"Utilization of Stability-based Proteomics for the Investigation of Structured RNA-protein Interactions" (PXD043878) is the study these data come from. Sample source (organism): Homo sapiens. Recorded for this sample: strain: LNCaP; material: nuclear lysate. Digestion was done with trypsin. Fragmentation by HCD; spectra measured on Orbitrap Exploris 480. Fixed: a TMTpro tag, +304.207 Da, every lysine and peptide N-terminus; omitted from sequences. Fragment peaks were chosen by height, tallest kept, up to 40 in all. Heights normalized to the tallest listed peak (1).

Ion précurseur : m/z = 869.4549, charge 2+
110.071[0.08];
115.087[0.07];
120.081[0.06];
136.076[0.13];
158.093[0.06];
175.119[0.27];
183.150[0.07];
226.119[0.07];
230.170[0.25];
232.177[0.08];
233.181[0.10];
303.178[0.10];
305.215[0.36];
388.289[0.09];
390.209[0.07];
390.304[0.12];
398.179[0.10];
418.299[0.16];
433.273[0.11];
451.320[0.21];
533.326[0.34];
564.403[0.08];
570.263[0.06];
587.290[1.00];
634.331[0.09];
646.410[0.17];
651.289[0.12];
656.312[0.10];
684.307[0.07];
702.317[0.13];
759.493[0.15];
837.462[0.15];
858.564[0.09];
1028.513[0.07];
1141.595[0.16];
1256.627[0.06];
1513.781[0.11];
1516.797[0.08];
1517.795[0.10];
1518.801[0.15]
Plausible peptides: {"IDILVNN[Deamidated]GGM[Oxidation]SQR": "very likely, 95%"}
PTMs: deamidation on N7 and oxidation on M10
Formula: C66[13C]7H125N19[15N]2O25S
Calculated mass: 1736.9052 Da
Error: -5.7 ppm
Explained intensity: 61%
Bond coverage: 9 of 12
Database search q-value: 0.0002
Source protein: Dehydrogenase/reductase SDR family member 7 (DHRS7, Q9Y394)
Organism: Homo sapiens
Neutral mass: 1736.895 Da
Order not shown by the fragments: N6-N7, G8-M10
Fragment assignments: 587.290 y6-64, 305.215 whole tag, 533.326 b2, 175.119 y1, 646.410 b3, 418.299 b1, 1141.595 y11-64, 759.493 b4, 837.462 parent-64^2, 702.317 y7-64, 651.289 y6, 390.304 a1, 303.178 y2, 858.564 b5, 1028.513 y10-64, 390.209 y3, 158.093 y1-17, 1256.627 y12-64